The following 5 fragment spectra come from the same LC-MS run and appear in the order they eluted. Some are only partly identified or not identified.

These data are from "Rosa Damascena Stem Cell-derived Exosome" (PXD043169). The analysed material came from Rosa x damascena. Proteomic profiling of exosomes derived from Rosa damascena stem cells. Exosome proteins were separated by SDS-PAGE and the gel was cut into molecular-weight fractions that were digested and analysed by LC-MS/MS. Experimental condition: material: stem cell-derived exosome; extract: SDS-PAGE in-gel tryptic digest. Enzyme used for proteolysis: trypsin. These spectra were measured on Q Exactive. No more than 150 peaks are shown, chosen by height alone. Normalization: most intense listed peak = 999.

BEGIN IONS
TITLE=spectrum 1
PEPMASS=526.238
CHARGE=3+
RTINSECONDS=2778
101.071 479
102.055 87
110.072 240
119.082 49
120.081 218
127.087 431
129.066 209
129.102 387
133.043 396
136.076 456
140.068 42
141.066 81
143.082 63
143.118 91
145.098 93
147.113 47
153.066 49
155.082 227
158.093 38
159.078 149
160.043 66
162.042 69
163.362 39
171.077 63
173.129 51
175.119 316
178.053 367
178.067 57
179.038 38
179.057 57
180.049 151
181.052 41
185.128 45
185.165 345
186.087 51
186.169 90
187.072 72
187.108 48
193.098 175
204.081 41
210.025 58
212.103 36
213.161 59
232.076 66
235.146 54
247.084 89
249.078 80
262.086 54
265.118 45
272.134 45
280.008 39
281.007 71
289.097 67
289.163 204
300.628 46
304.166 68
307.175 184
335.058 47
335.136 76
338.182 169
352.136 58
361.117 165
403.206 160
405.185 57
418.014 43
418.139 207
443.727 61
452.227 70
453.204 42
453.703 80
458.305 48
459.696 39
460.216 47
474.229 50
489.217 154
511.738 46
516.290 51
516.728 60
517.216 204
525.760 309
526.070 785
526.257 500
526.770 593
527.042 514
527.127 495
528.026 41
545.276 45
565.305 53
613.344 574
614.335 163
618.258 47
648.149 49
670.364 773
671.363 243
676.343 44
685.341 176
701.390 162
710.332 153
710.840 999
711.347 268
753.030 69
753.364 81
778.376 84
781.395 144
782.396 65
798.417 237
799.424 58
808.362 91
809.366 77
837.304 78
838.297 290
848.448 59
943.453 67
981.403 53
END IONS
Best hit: C(+57.02)AEGVTC(+57.02)QGPLNNR at M+1 (prob. 99%)
PTMs: carbamidomethylation on C1 and carbamidomethylation on C7
Intensity explained: 27%
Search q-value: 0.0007
Assignments:
ion	m/z
y6+	670.36
y5+	613.34
imm. Q	101.07
a1+	133.04
y1+	175.12
y6+ isotope	671.36
y7+	798.42
b4+	418.14
y2+	289.16
y5++	307.18
b3+	361.12
y3+	403.21
int. VTC(+57.02)Q	489.22
y7-NH3+	781.40
imm. E	102.06
b2+	232.08
y7-NH3+ isotope	782.40
y7+ isotope	799.42
y4+	516.29
b6+	618.26
y2-NH3+	272.13
a2+	204.08
y1-NH3+	158.09

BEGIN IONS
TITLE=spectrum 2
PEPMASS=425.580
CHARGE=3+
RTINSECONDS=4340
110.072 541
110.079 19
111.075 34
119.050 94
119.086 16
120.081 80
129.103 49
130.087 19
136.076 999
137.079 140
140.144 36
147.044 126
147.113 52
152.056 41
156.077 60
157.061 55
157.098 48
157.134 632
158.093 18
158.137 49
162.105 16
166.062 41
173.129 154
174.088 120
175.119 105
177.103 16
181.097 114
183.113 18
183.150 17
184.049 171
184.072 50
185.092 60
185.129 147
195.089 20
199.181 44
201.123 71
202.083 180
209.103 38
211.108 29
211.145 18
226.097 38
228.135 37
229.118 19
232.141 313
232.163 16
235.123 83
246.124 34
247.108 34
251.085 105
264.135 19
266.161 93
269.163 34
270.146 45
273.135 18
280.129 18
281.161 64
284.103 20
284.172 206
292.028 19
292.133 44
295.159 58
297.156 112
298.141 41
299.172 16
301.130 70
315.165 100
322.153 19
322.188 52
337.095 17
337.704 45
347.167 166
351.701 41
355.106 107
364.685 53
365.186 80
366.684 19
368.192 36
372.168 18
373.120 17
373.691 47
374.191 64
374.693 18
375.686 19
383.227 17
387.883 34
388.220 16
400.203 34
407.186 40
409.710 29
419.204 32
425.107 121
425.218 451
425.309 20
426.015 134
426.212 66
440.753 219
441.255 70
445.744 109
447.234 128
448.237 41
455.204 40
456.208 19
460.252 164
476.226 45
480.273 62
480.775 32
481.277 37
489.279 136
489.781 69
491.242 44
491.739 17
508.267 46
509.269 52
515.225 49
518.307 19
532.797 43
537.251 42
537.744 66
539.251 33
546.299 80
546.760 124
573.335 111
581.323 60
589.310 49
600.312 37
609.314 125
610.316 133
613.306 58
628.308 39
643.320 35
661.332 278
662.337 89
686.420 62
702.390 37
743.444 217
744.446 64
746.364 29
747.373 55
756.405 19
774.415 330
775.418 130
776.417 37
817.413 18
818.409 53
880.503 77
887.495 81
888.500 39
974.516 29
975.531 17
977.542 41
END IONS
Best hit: LPSPHGLLIN(+0.98)GR (prob. 99%)
PTMs: deamidation on N10
Intensity explained: 25%
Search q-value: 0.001
Assignments:
ion	m/z
imm. H	110.07
y2+	232.14
y8++	440.75
y7+	743.44
y3+	347.17
y4+	460.25
y9++	489.28
y3++	174.09
y5+	573.34
y1+	175.12
y8+	880.50
y8++ isotope	441.26
y9++ isotope	489.78
y7+ isotope	744.45
y6+	686.42
y11++	581.32
b6++	295.16
b6+	589.31
int. PSPHG	476.23
y10++	532.80
b7++	351.70
b7+	702.39
y11+++	387.88
imm. H isotope	111.08
int. PSPH	419.20
int. PHGLL	518.31
int. SPH	322.15
b2+	211.15
y1-NH3+	158.09
a2+	183.15
y11+++ isotope	388.22

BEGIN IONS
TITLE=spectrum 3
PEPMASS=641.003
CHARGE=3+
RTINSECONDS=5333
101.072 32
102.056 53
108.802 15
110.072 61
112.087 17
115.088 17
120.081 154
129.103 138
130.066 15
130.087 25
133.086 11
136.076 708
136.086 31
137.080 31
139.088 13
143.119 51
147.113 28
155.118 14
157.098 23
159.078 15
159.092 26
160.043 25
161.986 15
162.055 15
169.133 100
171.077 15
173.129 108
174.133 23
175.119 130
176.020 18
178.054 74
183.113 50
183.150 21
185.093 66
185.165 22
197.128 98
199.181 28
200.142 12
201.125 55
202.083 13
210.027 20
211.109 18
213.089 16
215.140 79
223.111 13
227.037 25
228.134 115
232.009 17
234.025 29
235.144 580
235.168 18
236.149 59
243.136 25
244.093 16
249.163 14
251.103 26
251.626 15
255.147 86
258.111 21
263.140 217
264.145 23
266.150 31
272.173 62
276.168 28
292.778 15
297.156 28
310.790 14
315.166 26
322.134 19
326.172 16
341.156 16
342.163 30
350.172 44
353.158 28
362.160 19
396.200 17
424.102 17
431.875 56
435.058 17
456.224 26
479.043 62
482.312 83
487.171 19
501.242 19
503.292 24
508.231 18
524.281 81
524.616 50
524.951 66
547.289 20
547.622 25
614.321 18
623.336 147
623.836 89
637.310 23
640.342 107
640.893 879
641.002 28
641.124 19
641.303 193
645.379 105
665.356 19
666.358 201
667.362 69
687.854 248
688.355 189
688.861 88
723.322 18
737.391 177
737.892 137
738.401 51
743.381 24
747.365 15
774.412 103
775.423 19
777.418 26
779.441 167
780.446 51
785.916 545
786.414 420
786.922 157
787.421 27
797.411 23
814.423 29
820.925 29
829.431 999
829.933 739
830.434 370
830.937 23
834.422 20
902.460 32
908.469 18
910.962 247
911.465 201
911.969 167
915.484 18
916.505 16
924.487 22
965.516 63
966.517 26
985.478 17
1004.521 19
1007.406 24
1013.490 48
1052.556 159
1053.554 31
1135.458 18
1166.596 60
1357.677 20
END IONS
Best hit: VYSPVESIRDEYPIPR at M+1 (prob. 99%)
PTMs: none
Intensity explained: 65%
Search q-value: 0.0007
Assignments:
ion	m/z
y14++	829.43
y14++ isotope	829.93
imm. Y	136.08
a2+	235.14
y13++	785.92
y13++ isotope	786.41
y14++ 2nd isotope	830.43
y11++	687.85
y15++	910.96
b2+	263.14
y15++ isotope	911.47
y11++ isotope	688.36
y12++	737.39
y15++ 2nd isotope	911.97
y13++ 2nd isotope	786.92
y10++	623.34
y12++ isotope	737.89
y1+	175.12
int. SI-CO	173.13
y5+	645.38
y6+	774.41
int. PV-CO	169.13
int. PV	197.13
y10++ isotope	623.84
y11++ 2nd isotope	688.86
y2-NH3+	255.15
y4+	482.31
y13+++	524.28
int. SP	185.09
y13+++ 2nd isotope	524.95
y2+	272.17
a2+ isotope	236.15
int. SI	201.13
imm. E	102.06
y13+++ isotope	524.62
int. SI-H2O	183.11
b3+	350.17
y15-NH3++	902.46
imm. Y isotope	137.08
y14-NH3++	820.93
y13++ 3rd isotope	787.42
int. YS	251.10
b2+ isotope	264.15
int. SP-CO	157.10
int. SI-CO isotope	174.13
y14++ 3rd isotope	830.94
y11-NH3+	1357.68
y10-H2O++	614.32
imm. R-NH3	112.09
int. PVE	326.17

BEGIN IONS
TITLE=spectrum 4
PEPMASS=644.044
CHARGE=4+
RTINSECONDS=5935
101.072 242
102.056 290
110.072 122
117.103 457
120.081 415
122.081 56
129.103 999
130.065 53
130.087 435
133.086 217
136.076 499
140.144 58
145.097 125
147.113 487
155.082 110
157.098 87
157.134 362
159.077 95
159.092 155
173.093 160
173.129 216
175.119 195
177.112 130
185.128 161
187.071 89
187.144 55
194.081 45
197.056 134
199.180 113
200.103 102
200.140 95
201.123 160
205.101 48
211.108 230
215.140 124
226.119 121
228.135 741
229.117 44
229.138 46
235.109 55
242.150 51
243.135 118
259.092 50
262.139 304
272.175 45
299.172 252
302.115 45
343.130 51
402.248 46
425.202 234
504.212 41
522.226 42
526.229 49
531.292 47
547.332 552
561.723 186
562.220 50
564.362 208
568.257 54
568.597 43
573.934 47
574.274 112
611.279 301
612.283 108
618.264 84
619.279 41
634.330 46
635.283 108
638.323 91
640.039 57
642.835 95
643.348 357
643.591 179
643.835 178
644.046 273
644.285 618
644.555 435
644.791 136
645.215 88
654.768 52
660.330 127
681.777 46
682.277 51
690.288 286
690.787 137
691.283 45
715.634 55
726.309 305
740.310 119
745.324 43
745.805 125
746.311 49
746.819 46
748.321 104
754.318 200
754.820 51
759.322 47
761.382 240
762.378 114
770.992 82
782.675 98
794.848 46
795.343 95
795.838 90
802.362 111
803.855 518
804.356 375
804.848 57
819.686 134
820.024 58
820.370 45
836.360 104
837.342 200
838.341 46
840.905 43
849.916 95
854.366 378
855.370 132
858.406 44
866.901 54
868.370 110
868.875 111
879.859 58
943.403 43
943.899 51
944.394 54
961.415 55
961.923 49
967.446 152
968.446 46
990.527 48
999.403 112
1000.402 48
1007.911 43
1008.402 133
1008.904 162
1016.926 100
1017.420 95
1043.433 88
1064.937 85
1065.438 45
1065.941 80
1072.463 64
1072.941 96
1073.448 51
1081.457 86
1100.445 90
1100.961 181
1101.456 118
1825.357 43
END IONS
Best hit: VQALEEANNDLENKIQDWYDK, carrying a calcium ion in place of two protons (+37.947 Da) at an undetermined site (prob. 90%)
Assignments:
ion	m/z
y1-H2O+	129.10
b2+	228.14
b14++	803.86
imm. Y	136.08
y1+	147.11
y1-NH3+	130.09
y6+	854.37
b14++ isotope	804.36
y5+	726.31
y2+	262.14
y4+	611.28
imm. E	102.06
b3+	299.17
imm. Q	101.07
y3+	425.20
b2-NH3+	211.11
y6-NH3+	837.34
y16-NH3++ isotope	1008.90
imm. W	159.09
y7+	967.45
y16-NH3++	1008.40
y6+ isotope	855.37
y4+ isotope	612.28
y15+++	635.28
y6-H2O+	836.36
y16++	1016.93
y19+++	782.68
y17-NH3++	1072.94
b14-NH3++	795.34
a2+	200.14
y16++ isotope	1017.42
b14-NH3++ isotope	795.84
y17++	1081.46
y17-H2O++	1072.46
y15-H2O++ 2nd isotope	944.39
y15-H2O++ isotope	943.90
y17-NH3++ isotope	1073.45
y6-NH3+ isotope	838.34
b2+ isotope	229.14
y7+ isotope	968.45
b14-H2O++	794.85
y16-H2O++	1007.91
y15-H2O++	943.40
y20++++	619.28

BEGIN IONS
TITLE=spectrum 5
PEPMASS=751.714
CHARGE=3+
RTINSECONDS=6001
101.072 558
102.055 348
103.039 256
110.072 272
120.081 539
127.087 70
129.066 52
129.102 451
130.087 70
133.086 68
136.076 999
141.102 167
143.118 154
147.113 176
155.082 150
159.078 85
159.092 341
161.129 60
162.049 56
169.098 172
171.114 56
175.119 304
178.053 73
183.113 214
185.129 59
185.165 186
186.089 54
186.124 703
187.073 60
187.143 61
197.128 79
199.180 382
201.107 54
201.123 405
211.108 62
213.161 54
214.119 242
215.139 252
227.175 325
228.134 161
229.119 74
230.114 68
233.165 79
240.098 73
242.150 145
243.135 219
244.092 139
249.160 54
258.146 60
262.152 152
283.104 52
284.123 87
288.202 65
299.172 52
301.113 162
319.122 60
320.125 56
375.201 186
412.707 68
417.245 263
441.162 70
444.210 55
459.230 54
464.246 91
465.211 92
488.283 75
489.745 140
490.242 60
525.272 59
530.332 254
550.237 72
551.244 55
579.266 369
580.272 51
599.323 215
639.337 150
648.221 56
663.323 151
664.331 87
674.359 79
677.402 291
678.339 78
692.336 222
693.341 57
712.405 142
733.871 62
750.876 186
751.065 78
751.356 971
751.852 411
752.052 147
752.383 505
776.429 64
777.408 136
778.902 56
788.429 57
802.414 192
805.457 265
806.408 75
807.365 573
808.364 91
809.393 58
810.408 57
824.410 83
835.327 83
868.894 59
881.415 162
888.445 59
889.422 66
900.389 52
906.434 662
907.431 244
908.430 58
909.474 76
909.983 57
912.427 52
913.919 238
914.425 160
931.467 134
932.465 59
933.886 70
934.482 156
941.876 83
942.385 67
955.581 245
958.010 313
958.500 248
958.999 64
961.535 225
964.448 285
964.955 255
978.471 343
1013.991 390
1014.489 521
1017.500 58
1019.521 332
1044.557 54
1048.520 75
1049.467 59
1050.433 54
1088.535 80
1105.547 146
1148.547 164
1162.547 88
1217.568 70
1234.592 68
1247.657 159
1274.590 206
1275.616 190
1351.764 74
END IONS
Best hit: LIVTGIDQNEGLPGPAGNYFR and a sodium ion in place of a proton (+21.982 Da), position not fixed by the fragments (prob. 40%)
Assignments:
ion	m/z
imm. Y	136.08
y7-NH3+	807.37
imm. Q	101.07
imm. F	120.08
y19++ isotope	1014.49
y19++	1013.99
a2+	199.18
imm. E	102.06
y9+	978.47
b2+	227.18
y1+	175.12
y18++	964.45
y18++ isotope	964.96
b9-H2O+	958.50
y17++	913.92
y8+	881.42
int. NEG	301.11
y17++ isotope	914.43
b10+	1105.55
y9++	489.75
y7-NH3+ isotope	808.36
b11+	1162.55
y7+	824.41
b10-NH3+	1088.54
y7++	412.71
y9++ isotope	490.24
int. VTG	258.15
int. NEG-H2O	283.10